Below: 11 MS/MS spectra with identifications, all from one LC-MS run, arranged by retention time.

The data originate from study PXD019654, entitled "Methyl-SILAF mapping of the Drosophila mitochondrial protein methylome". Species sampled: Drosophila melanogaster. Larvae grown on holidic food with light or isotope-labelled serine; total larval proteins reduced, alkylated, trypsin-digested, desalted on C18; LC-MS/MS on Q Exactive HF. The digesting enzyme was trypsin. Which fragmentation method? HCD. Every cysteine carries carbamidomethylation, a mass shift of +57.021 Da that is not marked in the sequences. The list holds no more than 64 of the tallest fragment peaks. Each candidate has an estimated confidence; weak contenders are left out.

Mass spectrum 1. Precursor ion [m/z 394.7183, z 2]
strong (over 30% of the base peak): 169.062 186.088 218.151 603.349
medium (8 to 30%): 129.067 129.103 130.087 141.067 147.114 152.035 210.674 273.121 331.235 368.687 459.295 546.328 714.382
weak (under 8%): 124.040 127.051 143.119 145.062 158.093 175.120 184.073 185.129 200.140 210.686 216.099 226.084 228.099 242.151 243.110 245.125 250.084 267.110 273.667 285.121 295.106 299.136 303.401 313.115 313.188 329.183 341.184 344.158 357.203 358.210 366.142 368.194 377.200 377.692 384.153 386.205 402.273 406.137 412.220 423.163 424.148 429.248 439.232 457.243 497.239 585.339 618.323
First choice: GQGSGALAK (prob. 0.99)
Protein's organism: Drosophila melanogaster
Peak assignments: 127.051 (internal GS-H2O), 129.067 (internal GA), 129.103 (y1-H2O), 130.087 (y1-NH3), 145.062 (internal GS), 147.114 (y1), 158.093 (a2), 169.062 (b2-NH3), 185.129 (internal AL), 186.088 (b2), 200.140 (y2-H2O), 216.099 (internal SGA), 218.151 (y2), 226.084 (b3-NH3), 242.151 (internal GAL), 243.110 (b3), 273.121 (internal QGS), 273.667 (y6(2+)), 313.115 (b4-NH3), 313.188 (internal GALA), 329.183 (internal SGAL), 331.235 (y3), 357.203 (y8-H2O(2+)), 386.205 (precursor-NH3(2+)), 402.273 (y4), 459.295 (y5), 546.328 (y6), 585.339 (y7-H2O), 603.349 (y7), 714.382 (y8-NH3)

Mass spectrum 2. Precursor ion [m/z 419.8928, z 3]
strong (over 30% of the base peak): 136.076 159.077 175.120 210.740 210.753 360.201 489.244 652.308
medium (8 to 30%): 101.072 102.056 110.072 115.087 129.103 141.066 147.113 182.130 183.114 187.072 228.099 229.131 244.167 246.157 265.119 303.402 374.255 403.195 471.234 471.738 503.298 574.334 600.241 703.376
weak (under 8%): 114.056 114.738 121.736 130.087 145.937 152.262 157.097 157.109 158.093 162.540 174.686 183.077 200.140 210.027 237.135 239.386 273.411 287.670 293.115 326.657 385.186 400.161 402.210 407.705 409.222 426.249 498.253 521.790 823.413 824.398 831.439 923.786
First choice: QVAQQEAEKAR (prob. 0.99)
Protein's organism: Drosophila melanogaster
Peak assignments: 101.072 (a1), 102.056 (imm(E)), 157.109 (y1-H2O), 158.093 (y1-NH3), 175.120 (y1), 200.140 (a2), 229.131 (y2-NH3), 246.157 (y2), 287.670 (y5(2+)), 374.255 (y3), 407.705 (y7-NH3(2+)), 409.222 (b4-H2O), 471.738 (y8-NH3(2+)), 498.253 (b9-NH3(2+)), 503.298 (y4), 574.334 (y5), 703.376 (y6), 831.439 (y7)

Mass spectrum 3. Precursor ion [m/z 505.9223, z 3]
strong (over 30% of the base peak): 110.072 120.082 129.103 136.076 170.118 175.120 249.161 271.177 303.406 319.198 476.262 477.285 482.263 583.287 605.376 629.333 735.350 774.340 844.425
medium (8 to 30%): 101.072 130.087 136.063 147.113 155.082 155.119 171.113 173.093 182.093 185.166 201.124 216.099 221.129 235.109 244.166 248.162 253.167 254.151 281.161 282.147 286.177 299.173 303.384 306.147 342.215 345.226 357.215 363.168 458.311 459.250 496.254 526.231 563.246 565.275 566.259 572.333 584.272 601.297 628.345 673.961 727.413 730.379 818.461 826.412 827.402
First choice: QAVTNSANTFYATK (prob. 0.99)
Protein's organism: Drosophila melanogaster
Peak assignments: 101.072 (a1), 120.082 (imm(F)), 129.103 (y1-H2O), 130.087 (y1-NH3), 136.076 (imm(Y)), 147.113 (y1), 182.093 (b2-H2O), 248.162 (y2), 271.177 (a3), 281.161 (b3-H2O), 282.147 (b3-NH3), 299.173 (b3), 319.198 (y3), 363.168 (internal NTF), 482.263 (y4), 496.254 (b5-H2O), 526.231 (internal NTFY), 583.287 (b6-H2O), 584.272 (b6-NH3), 601.297 (b6), 629.333 (y5), 730.379 (y6), 826.412 (y7-H2O), 827.402 (y7-NH3), 844.425 (y7)

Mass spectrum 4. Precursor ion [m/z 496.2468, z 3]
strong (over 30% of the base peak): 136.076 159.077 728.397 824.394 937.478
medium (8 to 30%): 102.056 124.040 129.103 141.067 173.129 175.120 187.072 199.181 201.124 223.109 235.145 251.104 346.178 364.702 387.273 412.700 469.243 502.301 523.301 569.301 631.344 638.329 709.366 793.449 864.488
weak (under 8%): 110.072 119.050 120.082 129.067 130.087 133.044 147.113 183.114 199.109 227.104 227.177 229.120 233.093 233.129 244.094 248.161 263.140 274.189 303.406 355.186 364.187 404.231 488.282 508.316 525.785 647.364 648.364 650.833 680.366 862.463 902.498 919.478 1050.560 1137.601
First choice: GEYSLIDADGYKR (prob. 0.99)
Peak assignments: 102.056 (imm(E)), 136.076 (imm(Y)), 159.077 (a2), 173.129 (internal SL-CO), 175.120 (y1), 183.114 (internal SL-H2O), 187.072 (b2), 199.181 (internal LI-CO), 201.124 (internal SL), 223.109 (internal YS-CO), 227.177 (internal LI), 229.120 (internal ID), 233.093 (internal YS-H2O), 244.094 (internal ADG), 251.104 (internal YS), 346.178 (y6-H2O(2+)), 355.186 (y6(2+)), 364.187 (internal YSL), 412.700 (y7(2+)), 469.243 (y8(2+)), 523.301 (y4), 525.785 (y9(2+)), 569.301 (y10(2+)), 638.329 (y5), 650.833 (y11(2+)), 709.366 (y6), 824.394 (y7), 937.478 (y8), 1050.560 (y9), 1137.601 (y10)

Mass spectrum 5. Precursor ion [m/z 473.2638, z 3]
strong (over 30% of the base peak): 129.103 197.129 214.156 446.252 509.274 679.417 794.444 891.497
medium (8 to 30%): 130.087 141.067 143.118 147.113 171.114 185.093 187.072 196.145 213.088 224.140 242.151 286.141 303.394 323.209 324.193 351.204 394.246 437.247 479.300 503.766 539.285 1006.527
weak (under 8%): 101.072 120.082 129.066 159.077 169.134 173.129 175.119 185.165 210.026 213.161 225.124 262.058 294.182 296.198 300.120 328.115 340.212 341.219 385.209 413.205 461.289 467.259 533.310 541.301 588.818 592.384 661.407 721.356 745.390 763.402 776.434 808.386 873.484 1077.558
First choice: QLVADPDSLKGFK (prob. 0.99)
Peak assignments: 101.072 (a1), 120.082 (imm(F)), 129.103 (y1-H2O), 130.087 (y1-NH3), 143.118 (internal VA-CO), 147.113 (y1), 159.077 (internal AD-CO), 171.114 (internal VA), 185.093 (internal DP-CO), 185.165 (internal LV-CO), 187.072 (internal AD), 213.088 (internal DP), 213.161 (internal LV), 214.156 (a2), 224.140 (b2-H2O), 225.124 (b2-NH3), 242.151 (b2), 286.141 (internal VAD), 294.182 (y2), 300.120 (internal PDS), 323.209 (b3-H2O), 324.193 (b3-NH3), 328.115 (internal DPD), 340.212 (y6(2+)), 341.219 (b3), 351.204 (y3), 394.246 (b4-H2O), 413.205 (internal PDSL), 437.247 (y8-H2O(2+)), 446.252 (y8(2+)), 461.289 (y4-H2O), 467.259 (precursor-H2O(3+)), 479.300 (y4), 503.766 (y9(2+)), 509.274 (b5-H2O), 539.285 (y10(2+)), 541.301 (internal PDSLK), 588.818 (y11(2+)), 592.384 (y5), 661.407 (y6-H2O), 679.417 (y6), 721.356 (b7-H2O), 776.434 (y7-H2O), 794.444 (y7), 808.386 (b8-H2O), 873.484 (y8-H2O), 891.497 (y8), 1006.527 (y9), 1077.558 (y10)

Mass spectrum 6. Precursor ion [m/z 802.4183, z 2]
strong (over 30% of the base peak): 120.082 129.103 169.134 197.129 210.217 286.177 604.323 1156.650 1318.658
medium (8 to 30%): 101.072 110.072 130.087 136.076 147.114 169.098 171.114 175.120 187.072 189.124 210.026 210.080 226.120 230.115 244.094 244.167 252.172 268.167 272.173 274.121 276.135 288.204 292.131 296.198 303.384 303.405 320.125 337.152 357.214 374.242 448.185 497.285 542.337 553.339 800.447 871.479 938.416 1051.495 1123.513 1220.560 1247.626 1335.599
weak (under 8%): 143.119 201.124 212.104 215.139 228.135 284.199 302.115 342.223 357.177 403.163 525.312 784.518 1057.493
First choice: NGFQPEGAHLPVAPVA (prob. 0.90)
Protein's organism: Drosophila melanogaster
Peak assignments: 101.072 (imm(Q)), 110.072 (imm(H)), 120.082 (imm(F)), 171.114 (y2-H2O), 189.124 (y2), 268.167 (y3-H2O), 286.177 (y3), 302.115 (b3-NH3), 357.214 (y4), 553.339 (y6), 938.416 (b9), 1051.495 (b10), 1247.626 (b12), 1318.658 (b13)

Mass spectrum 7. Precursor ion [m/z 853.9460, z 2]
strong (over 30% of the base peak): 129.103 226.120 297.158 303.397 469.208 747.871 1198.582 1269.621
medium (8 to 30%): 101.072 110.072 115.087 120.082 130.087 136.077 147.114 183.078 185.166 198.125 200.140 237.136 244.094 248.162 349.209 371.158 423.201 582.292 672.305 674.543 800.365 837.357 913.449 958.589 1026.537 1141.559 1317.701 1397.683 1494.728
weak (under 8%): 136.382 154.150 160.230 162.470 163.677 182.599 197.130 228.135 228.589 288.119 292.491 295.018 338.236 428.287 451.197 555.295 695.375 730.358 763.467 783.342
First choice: VLPQAGDILQCYTTK (prob. 0.99)
Protein's organism: Drosophila melanogaster
Peak assignments: 101.072 (imm(Q)), 129.103 (y1-H2O), 130.087 (y1-NH3), 136.077 (imm(Y)), 147.114 (y1), 185.166 (a2), 198.125 (internal PQ-CO), 226.120 (internal PQ), 244.094 (internal AGD), 248.162 (y2), 297.158 (internal PQA), 349.209 (y3), 469.208 (internal PQAGD), 582.292 (internal PQAGDI), 672.305 (y5), 747.871 (y13(2+)), 783.342 (y6-NH3), 800.365 (y6), 913.449 (y7), 1026.537 (y8), 1141.559 (y9), 1198.582 (y10), 1269.621 (y11), 1397.683 (y12), 1494.728 (y13)

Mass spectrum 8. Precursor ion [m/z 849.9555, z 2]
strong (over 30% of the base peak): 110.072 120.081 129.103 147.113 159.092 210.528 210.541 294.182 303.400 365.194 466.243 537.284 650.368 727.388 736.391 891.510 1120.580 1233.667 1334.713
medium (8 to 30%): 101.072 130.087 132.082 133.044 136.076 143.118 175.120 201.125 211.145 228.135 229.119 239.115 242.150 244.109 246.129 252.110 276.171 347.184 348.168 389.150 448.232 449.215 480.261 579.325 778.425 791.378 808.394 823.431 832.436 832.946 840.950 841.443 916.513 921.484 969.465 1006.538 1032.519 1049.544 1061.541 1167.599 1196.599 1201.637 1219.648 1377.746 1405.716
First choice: LNHTLNDLQIGWFK (prob. 0.99)
Protein's organism: Drosophila melanogaster
Peak assignments: 101.072 (imm(Q)), 110.072 (imm(H)), 120.081 (imm(F)), 129.103 (y1-H2O), 130.087 (y1-NH3), 147.113 (y1), 159.092 (imm(W)), 201.125 (internal DL-CO), 228.135 (b2), 229.119 (internal DL), 239.115 (internal HT), 242.150 (internal LQ), 244.109 (internal GW), 252.110 (internal NH), 276.171 (y2-H2O), 294.182 (y2), 347.184 (b3-H2O), 348.168 (b3-NH3), 365.194 (b3), 448.232 (b4-H2O), 449.215 (b4-NH3), 466.243 (b4), 480.261 (y3), 537.284 (y4), 579.325 (b5), 650.368 (y5), 727.388 (y12-H2O(2+)), 736.391 (y12(2+)), 778.425 (y6), 791.378 (b7-NH3), 808.394 (b7), 840.950 (precursor-H2O(2+)), 841.443 (precursor-NH3(2+)), 891.510 (y7), 921.484 (b8), 1006.538 (y8), 1032.519 (b9-NH3), 1049.544 (b9), 1120.580 (y9), 1201.637 (b11-H2O), 1219.648 (b11), 1233.667 (y10), 1334.713 (y11), 1405.716 (b12)

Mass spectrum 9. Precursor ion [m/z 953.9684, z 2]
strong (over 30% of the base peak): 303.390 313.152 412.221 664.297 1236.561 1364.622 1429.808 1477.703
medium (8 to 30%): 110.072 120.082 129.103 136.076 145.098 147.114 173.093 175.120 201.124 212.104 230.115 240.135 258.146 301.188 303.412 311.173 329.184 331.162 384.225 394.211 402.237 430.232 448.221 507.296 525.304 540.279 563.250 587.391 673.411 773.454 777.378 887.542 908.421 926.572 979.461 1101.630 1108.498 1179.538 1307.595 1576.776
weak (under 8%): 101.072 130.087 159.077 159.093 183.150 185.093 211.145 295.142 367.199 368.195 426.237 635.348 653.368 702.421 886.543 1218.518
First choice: TAGTVIGAGAEAMLTDWDK (prob. 0.99)
Protein's organism: Drosophila melanogaster
Peak assignments: 129.103 (y1-H2O), 130.087 (y1-NH3), 145.098 (a2), 147.114 (y1), 159.077 (internal GT), 159.093 (imm(W)), 173.093 (b2), 201.124 (internal TV), 212.104 (b3-H2O), 230.115 (b3), 240.135 (internal GTV-H2O), 258.146 (internal GTV), 313.152 (b4-H2O), 329.184 (internal AGTV), 331.162 (b4), 402.237 (a5), 412.221 (b5-H2O), 430.232 (b5), 448.221 (y3), 525.304 (b6-H2O), 563.250 (y4), 653.368 (b8-H2O), 664.297 (y5), 777.378 (y6), 908.421 (y7), 979.461 (y8), 1108.498 (y9), 1179.538 (y10), 1236.561 (y11), 1307.595 (y12), 1364.622 (y13), 1477.703 (y14), 1576.776 (y15)

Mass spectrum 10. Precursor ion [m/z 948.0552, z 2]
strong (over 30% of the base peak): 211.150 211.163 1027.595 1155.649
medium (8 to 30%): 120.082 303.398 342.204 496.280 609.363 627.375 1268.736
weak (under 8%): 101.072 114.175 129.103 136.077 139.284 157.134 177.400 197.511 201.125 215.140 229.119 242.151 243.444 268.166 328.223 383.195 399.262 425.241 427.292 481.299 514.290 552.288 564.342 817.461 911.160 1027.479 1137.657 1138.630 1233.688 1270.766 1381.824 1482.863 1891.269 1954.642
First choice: LDLATLLQPLSSLAVNAR (prob. 0.90)
Peak assignments: 101.072 (imm(Q)), 201.125 (a2), 215.140 (internal TL), 229.119 (b2), 242.151 (internal LQ), 328.223 (internal TLL), 342.204 (b3), 399.262 (internal LATL), 496.280 (b5-H2O), 514.290 (b5), 609.363 (b6-H2O), 627.375 (b6), 817.461 (y8), 1027.595 (y10), 1138.630 (y11-NH3), 1155.649 (y11), 1268.736 (y12), 1381.824 (y13), 1482.863 (y14)

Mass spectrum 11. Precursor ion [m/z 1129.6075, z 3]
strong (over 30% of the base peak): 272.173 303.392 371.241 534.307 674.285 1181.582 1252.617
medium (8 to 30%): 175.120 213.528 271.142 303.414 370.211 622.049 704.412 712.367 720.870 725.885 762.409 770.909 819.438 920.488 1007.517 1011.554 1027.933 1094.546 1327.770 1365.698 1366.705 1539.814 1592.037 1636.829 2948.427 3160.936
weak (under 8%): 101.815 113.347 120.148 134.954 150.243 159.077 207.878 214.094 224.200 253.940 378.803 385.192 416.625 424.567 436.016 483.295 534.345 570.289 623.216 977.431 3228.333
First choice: AALDAAGLKGEQVDTVIVGNVIASSSTDGIYVPR (prob. 0.90)
Protein's organism: Drosophila melanogaster
Peak assignments: 159.077 (internal AS), 175.120 (y1), 271.142 (internal VGN), 272.173 (y2), 370.211 (internal VGNV), 371.241 (y3), 534.307 (y4), 570.289 (b7), 704.412 (y6), 712.367 (b15-NH3(2+)), 720.870 (b15(2+)), 819.438 (y7), 920.488 (y8), 1007.517 (y9), 1011.554 (b21(2+)), 1094.546 (y10), 1181.582 (y11), 1252.617 (y12), 1365.698 (y13), 1366.705 (y13 M+1), 1539.814 (b16)